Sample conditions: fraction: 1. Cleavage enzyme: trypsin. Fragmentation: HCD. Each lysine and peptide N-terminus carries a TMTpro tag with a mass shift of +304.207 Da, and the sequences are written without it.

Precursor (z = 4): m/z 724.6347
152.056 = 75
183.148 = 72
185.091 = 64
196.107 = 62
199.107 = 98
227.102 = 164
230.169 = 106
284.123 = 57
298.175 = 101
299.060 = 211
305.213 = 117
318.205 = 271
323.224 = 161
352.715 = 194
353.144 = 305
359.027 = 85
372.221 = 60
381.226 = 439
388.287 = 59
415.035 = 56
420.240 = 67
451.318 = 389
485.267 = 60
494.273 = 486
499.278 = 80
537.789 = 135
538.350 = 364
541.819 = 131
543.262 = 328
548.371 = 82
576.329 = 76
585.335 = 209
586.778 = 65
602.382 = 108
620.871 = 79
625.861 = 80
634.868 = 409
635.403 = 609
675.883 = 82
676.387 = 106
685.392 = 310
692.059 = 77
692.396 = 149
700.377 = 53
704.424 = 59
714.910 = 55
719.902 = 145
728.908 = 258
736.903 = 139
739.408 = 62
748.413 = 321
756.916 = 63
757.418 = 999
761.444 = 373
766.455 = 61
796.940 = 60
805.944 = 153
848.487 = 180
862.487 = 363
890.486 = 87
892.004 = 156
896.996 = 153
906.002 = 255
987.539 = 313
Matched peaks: {"451.318": "y1 +K", "538.350": "y2 +S", "635.403": "y3 +P", "318.205": "y3²⁺", "543.262": "y7²⁺", "586.778": "y8²⁺ +S", "420.240": "b1 +D", "541.819": "b4²⁺ +KTE", "585.335": "b5²⁺ +S", "634.868": "b6²⁺ +V", "685.392": "b7²⁺ +T", "728.908": "b8²⁺ +S", "757.418": "b9²⁺ +G", "805.944": "b10²⁺ +P", "862.487": "b11²⁺ +L", "906.002": "b12²⁺ +S", "704.424": "y4-H3PO4", "352.715": "y4-H3PO4²⁺", "761.444": "y5-H3PO4", "381.226": "y5-H3PO4²⁺", "890.486": "y6-H3PO4", "987.539": "y7-H3PO4", "494.273": "y7-H3PO4²⁺", "537.789": "y8-H3PO4²⁺", "576.329": "b5-H2O²⁺", "625.861": "b6-H2O²⁺", "676.387": "b7-H2O²⁺", "719.902": "b8-H2O²⁺", "748.413": "b9-H2O²⁺", "796.940": "b10-H2O²⁺", "896.996": "b12-H2O²⁺", "185.091": "internal-SP", "199.107": "internal-PE-CO", "227.102": "internal-PE", "284.123": "internal-PEG", "298.175": "internal-PLS", "305.213": "tag ion"}
Interpretation: DKTESVTSGPLSPEGS[Phospho]PSK
Match confidence: firm, 99%
Theoretical neutral mass: 2894.5096 Da
Precursor error: +0.0 ppm
Bond coverage: 13 of 18
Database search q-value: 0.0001
Stretches of unproven order: K2-E4, P13-S16